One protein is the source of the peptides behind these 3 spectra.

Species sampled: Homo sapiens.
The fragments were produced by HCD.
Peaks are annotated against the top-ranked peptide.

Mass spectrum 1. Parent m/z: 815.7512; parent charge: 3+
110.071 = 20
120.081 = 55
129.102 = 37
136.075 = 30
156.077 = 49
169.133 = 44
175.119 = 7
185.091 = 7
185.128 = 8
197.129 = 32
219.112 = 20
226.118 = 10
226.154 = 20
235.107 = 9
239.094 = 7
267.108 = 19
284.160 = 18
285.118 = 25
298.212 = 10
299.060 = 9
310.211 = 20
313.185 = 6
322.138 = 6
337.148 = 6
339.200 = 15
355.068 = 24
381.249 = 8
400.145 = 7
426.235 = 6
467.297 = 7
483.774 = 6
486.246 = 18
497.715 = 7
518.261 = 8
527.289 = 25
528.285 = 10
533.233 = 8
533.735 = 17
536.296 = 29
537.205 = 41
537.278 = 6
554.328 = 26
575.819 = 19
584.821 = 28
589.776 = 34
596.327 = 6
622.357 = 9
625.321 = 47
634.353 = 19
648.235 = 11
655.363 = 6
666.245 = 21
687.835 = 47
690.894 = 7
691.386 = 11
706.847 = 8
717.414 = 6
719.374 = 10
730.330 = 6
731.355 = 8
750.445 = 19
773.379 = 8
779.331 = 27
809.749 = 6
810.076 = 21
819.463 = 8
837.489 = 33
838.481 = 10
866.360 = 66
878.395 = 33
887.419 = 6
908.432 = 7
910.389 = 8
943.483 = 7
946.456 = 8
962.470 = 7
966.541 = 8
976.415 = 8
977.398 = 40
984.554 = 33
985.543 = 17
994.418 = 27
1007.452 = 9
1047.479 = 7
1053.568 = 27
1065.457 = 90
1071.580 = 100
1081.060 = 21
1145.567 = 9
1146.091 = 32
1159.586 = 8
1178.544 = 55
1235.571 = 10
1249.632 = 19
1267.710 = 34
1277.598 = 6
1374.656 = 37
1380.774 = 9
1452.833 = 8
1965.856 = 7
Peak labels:
| m/z | ion |
|---|---|
| 156.08 | y1 |
| 285.12 | y2 |
| 400.15 | y3 |
| 537.21 | y4 |
| 666.25 | y5 |
| 779.33 | y6 |
| 866.36 | y7 |
| 994.42 | y8 |
| 497.72 | y8++ |
| 1065.46 | y9 |
| 533.23 | y9++ |
| 1178.54 | y10 |
| 589.78 | y10++ |
| 1277.60 | y11 |
| 1374.66 | y12 |
| 687.84 | y12++ |
| 731.36 | y13++ |
| 946.46 | y17++ |
| 226.15 | b2 |
| 467.30 | b5 |
| 554.33 | b6 |
| 750.45 | b8 |
| 837.49 | b9 |
| 984.55 | b10 |
| 1071.58 | b11 |
| 536.30 | b11++ |
| 584.82 | b12++ |
| 1267.71 | b13 |
| 634.35 | b13++ |
| 1380.77 | b14 |
| 690.89 | b14++ |
| 1081.06 | b21++ |
| 267.11 | y2-H2O |
| 648.24 | y5-H2O |
| 976.42 | y8-H2O |
| 977.40 | y8-NH3 |
| 819.46 | b9-H2O |
| 966.54 | b10-H2O |
| 483.77 | b10-H2O++ |
| 1053.57 | b11-H2O |
| 527.29 | b11-H2O++ |
| 575.82 | b12-H2O++ |
| 717.41 | b15-H2O++ |
| 809.75 | precursor-H2O+++ |
| 810.08 | precursor-NH3+++ |
| 169.13 | internal PV-CO |
| 185.09 | internal SP |
| 185.13 | internal AL |
| 197.13 | internal PV |
| 226.12 | internal PGA |
| 235.11 | internal SF |
| 284.16 | internal SPV |
| 310.21 | internal PVL |
| 313.19 | internal LAQ |
| 322.14 | internal SFS |
| 339.20 | internal PGAL |
| 381.25 | internal PVLA |
| 426.24 | internal PGALS |
| 518.26 | internal PVSFS |
| 110.07 | imm H |
| 120.08 | imm F |
Best candidate: KPGALSPVSFSPVLAQSLEHDEH
Conf.: secure, 99%

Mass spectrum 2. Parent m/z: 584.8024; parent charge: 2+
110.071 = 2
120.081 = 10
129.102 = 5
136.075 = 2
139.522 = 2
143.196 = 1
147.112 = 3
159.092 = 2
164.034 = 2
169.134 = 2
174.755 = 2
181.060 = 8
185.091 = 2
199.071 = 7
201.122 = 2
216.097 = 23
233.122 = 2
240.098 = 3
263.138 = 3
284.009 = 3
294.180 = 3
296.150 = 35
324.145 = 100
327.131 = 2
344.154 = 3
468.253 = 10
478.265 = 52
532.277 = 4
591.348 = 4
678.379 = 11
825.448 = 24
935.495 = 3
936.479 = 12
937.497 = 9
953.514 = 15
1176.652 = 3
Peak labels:
| m/z | ion |
|---|---|
| 147.11 | y1 |
| 294.18 | y2 |
| 478.27 | y4 |
| 591.35 | y5 |
| 678.38 | y6 |
| 825.45 | y7 |
| 953.51 | y8 |
| 216.10 | b2 |
| 344.15 | b3 |
| 129.10 | y1-H2O |
| 935.50 | y8-H2O |
| 936.48 | y8-NH3 |
| 468.25 | y8-H2O++ |
| 532.28 | y9-H2O++ |
| 199.07 | b2-NH3 |
| 327.13 | b3-NH3 |
| 185.09 | internal PS |
| 201.12 | internal SL |
| 120.08 | imm F |
Best candidate: SQQFSLPSFK
Conf.: secure, 99%

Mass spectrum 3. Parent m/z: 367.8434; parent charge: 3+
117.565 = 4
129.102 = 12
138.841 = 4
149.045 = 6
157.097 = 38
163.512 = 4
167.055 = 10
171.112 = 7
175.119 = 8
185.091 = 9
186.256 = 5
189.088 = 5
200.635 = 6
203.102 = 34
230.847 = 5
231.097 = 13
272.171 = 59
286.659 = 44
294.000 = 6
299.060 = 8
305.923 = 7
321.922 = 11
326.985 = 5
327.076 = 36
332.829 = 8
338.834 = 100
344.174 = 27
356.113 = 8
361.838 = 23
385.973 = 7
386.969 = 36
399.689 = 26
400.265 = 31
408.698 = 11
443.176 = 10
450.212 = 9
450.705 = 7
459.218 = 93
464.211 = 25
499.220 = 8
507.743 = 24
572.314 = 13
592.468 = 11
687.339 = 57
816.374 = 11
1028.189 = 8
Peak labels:
| m/z | ion |
|---|---|
| 175.12 | y1 |
| 272.17 | y2 |
| 400.27 | y3 |
| 200.64 | y3++ |
| 572.31 | y5 |
| 286.66 | y5++ |
| 687.34 | y6 |
| 344.17 | y6++ |
| 816.37 | y7 |
| 408.70 | y7++ |
| 459.22 | y8++ |
| 507.74 | y9++ |
| 338.83 | y9+++ |
| 185.09 | b2 |
| 464.21 | b9++ |
| 399.69 | y7-H2O++ |
| 450.21 | y8-H2O++ |
| 450.71 | y8-NH3++ |
| 157.10 | a2 |
| 361.84 | precursor-H2O+++ |
| 203.10 | internal TE-CO |
| 231.10 | internal TE |
| 443.18 | internal PTED |
Best candidate: SPTEDGDKPR
Conf.: secure, 99%

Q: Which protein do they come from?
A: E3 ubiquitin-protein ligase MGRN1 (MGRN1, O60291).

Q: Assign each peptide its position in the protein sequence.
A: SPTEDGDKPR (106-115), SQQFSLPSFK (168-177), KPGALSPVSFSPVLAQSLEHDEH (332-354).

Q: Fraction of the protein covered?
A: Residue count: 43 covered of 552 total (8%).